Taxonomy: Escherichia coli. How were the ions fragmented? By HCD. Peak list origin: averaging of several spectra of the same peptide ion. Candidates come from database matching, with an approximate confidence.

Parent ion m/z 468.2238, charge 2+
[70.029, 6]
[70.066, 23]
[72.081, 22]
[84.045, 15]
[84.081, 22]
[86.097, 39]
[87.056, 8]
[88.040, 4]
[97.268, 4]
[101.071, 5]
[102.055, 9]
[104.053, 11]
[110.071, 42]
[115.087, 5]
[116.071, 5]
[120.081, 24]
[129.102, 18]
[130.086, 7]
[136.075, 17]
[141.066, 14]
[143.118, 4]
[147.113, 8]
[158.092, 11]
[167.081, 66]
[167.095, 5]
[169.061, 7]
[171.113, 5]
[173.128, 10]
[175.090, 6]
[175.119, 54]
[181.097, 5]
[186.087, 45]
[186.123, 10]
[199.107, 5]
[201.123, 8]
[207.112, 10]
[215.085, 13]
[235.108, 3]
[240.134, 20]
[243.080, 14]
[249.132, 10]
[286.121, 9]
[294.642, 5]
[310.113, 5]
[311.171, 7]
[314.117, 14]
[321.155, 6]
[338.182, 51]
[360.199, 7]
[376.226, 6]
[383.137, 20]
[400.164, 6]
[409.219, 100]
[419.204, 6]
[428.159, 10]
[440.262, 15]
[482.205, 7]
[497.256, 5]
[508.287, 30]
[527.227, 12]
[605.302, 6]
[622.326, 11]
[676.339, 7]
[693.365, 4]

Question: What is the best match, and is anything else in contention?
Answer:
- E(-18.01)MANVAYR, 0.99

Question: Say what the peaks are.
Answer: 72.081 V immonium; 84.045 a1; 87.056 N immonium; 104.053 M immonium; 136.075 Y immonium; 143.118 VA-CO internal; 158.092 y1-NH3; 171.113 VA internal; 175.119 y1; 186.087 AN internal; 207.112 AY-CO internal; 215.085 a2; 235.108 AY internal; 243.080 b2; 286.121 a3; 314.117 b3; 321.155 y2-NH3; 338.182 y2; 400.164 a4; 409.219 y3; 428.159 b4; 508.287 y4; 527.227 b5; 605.302 y5-NH3; 622.326 y5; 676.339 y6-NH3; 693.365 y6